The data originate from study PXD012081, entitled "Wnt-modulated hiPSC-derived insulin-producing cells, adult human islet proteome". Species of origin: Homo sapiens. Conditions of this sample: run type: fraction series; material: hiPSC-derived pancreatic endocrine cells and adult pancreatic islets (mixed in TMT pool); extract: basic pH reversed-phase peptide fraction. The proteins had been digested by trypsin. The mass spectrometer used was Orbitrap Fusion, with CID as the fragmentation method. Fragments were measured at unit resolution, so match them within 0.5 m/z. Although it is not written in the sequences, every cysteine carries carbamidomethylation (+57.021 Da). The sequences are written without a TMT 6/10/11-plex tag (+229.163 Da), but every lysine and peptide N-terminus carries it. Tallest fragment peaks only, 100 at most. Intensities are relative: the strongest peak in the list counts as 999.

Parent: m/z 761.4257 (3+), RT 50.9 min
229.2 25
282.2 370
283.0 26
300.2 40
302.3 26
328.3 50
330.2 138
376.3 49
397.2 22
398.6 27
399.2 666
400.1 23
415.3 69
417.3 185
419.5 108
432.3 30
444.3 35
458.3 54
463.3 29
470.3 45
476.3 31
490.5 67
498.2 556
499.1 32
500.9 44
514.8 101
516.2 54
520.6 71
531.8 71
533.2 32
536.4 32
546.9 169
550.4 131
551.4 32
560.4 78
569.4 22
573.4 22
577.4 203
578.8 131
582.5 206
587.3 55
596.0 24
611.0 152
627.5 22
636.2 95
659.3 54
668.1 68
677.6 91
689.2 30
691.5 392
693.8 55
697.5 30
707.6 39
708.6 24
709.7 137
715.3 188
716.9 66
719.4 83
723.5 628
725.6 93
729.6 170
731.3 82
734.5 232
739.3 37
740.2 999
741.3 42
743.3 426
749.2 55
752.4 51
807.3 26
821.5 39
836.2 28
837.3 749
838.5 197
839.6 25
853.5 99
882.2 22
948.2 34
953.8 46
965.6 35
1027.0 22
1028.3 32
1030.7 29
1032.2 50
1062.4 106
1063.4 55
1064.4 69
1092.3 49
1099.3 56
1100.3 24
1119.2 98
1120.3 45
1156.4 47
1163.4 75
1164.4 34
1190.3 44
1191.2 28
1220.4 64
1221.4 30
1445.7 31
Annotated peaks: 463.3: y2, 577.4: y4, 740.2: y5, 837.3: y6, 419.5: y6 2+, 1062.4: y8, 531.8: y8 2+, 1119.2: y9, 725.6: y12 2+, 587.3: b1, 546.9: b5 2+, 582.5: b6 2+, 1220.4: b7, 611.0: b7 2+, 659.3: b8 2+, 1445.7: b9, 723.5: b9 2+, 853.5: b11 2+, 953.8: b14 2+, 741.3: y5 M+1, 838.5: y6 M+1, 1063.4: y8 M+1, 1120.3: y9 M+1, 1221.4: b7 M+1
Assignment: KMNM(+15.99)LAGPQPYGGSK
Conf.: low, 60%
Competing matches: KM(+15.99)NMLAGPQPYGGSK (low, 40%)
The site of the modification is ambiguous.
Protein match: 182 kDa tankyrase-1-binding protein (TNKS1BP1, Q9C0C2); Location: 80-94; Organism: Homo sapiens; Neutral mass: 2281.255 Da